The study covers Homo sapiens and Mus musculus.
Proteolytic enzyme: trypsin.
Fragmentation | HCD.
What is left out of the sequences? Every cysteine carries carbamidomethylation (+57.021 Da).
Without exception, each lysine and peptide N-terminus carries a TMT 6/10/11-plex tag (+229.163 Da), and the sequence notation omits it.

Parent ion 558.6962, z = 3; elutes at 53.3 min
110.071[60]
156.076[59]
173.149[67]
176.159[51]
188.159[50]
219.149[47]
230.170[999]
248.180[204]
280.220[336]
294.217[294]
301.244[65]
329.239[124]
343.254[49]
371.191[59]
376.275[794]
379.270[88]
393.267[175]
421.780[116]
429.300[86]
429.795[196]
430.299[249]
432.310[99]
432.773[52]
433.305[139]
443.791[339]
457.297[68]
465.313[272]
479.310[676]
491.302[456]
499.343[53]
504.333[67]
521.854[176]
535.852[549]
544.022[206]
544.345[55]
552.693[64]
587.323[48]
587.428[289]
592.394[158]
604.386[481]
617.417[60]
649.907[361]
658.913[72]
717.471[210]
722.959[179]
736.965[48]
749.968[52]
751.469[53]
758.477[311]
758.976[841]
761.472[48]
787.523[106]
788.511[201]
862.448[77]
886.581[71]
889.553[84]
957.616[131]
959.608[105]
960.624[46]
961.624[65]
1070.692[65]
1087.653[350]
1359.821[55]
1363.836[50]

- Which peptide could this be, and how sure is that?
  KPTTALLDK
Conf.: 99%

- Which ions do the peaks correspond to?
  - 230.170: intact tag
- 294.217: b(1) 2+
- 371.191: internal-PTTA
- 376.275: y(1)
- 393.267: b(3) 2+
- 443.791: b(4) 2+
- 479.310: b(5) 2+
- 491.302: y(2)
- 535.852: b(6) 2+
- 552.693: precursor-H2O 3+
- 587.428: b(1)
- 592.394: b(7) 2+
- 604.386: y(3)
- 649.907: b(8) 2+
- 717.471: y(4)
- 788.511: y(5)
- 886.581: b(4)
- 889.553: y(6)
- 957.616: b(5)
- 1070.692: b(6)
- 1087.653: y(8)

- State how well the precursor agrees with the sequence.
  That is an error of -1.7 ppm, since the calculated m/z is 558.6971.

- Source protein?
  Interleukin enhancer-binding factor 3 (ILF3, Q12906, Homo sapiens), residues 119 to 127; the same sequence is also encoded elsewhere (other genes: 1).

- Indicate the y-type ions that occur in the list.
  y1, y2, y3, y4, y5, y6 and y8.

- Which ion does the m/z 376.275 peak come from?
  m/z 376.275 = y(1); the last residue (K), charge 1+.